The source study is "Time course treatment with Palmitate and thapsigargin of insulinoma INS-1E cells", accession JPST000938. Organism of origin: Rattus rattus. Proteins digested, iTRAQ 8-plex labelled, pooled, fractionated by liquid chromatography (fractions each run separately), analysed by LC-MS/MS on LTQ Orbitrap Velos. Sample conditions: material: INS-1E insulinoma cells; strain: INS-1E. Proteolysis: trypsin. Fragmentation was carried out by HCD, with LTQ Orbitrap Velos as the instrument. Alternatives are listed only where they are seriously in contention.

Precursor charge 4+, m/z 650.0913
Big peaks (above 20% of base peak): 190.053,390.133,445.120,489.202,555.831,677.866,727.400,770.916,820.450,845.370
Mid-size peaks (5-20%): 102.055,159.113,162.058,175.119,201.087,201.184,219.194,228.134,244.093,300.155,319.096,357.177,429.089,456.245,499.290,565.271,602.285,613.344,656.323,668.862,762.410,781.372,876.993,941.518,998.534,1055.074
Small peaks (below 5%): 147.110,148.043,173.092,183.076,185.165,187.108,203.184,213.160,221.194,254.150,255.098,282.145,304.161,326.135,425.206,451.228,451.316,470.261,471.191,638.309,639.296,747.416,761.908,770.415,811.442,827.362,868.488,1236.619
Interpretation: [+42.0106]-M[+15.9949]EAVLNELVSVEDLK[+304.2054]NFER, probability 0.99
Calculated mass: 2596.3361 Da
Error: -0.0 ppm
Explained intensity: 85%
Bond coverage: 18 of 18
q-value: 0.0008
Neutral mass: 2596.336 Da
Residues the ladder does not order: none
Fragment assignments: E immonium (102.055), int(VS-CO) (159.113), a1 (162.058), int(EA-CO) (173.092), y1 (175.119), int(EA-H2O) (183.076), int(VL-CO) (185.165), int(VS) (187.108), b1 (190.053), int(EA) (201.087), int(VL) (213.160), int(LN) (228.134), int(NE) (244.093), b2-CH4SO (255.098), int(EAV-H2O) (282.145), int(EAV) (300.155), y2 (304.161), b2 (319.096), b3-CH4SO (326.135), int(LNE) (357.177), b3 (390.133), b4-CH4SO (425.206), y3 (451.228), int(VLNE) (456.245), int(LNEL) (470.261), b4-H2O (471.191), b4 (489.202), y5²⁺ (499.290), y6²⁺ (555.831), y4 (565.271), b5 (602.285), y7²⁺ (613.344), y8-H2O²⁺ (668.862), y8²⁺ (677.866), y9²⁺ (727.400), y10-H2O²⁺ (761.908), y10-NH3²⁺ (762.410), y10²⁺ (770.916), b7-CH4SO (781.372), y11-H2O²⁺ (811.442), y11²⁺ (820.450), b7-H2O (827.362), b7 (845.370), y12²⁺ (876.993), y13²⁺ (941.518), y14²⁺ (998.534), y15²⁺ (1055.074)